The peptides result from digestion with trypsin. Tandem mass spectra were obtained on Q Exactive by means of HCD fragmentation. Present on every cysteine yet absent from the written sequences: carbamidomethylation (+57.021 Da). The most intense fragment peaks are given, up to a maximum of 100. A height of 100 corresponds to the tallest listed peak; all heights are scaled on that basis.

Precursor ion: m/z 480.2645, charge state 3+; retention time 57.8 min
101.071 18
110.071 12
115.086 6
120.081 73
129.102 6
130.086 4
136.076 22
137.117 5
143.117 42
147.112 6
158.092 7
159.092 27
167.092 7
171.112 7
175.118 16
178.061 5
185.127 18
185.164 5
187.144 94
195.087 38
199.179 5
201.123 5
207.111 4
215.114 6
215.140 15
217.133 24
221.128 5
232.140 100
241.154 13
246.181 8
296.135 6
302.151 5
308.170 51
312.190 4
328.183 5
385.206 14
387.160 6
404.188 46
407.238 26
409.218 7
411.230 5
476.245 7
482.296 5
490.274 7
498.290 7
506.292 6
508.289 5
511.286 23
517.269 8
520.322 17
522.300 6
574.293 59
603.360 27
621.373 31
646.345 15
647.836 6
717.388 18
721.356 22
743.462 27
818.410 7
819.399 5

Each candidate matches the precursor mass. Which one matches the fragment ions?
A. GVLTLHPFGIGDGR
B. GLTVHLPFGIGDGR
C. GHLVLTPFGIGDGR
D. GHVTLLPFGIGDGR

Choose C, GHLVLTPFGIGDGR.

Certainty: 0.99
What each peak is: 232.140 (y2), 187.144 (int. LT-28), 120.081 (immonium F), 574.293 (y6), 308.170 (b3), 404.188 (y4), 143.117 (int. GI-28), 195.087 (b2), 621.373 (b6), 603.360 (b6-18), 407.238 (b4), 721.356 (y7), 520.322 (b5), 175.118 (y1), 215.140 (int. LT), 110.071 (immonium H), 517.269 (y5), 818.410 (y8), 158.092 (y1-17), 167.092 (a2), 171.112 (int. GI), 215.114 (y2-17), 387.160 (y4-17), 302.151 (int. PFG), 312.190 (int. LTP)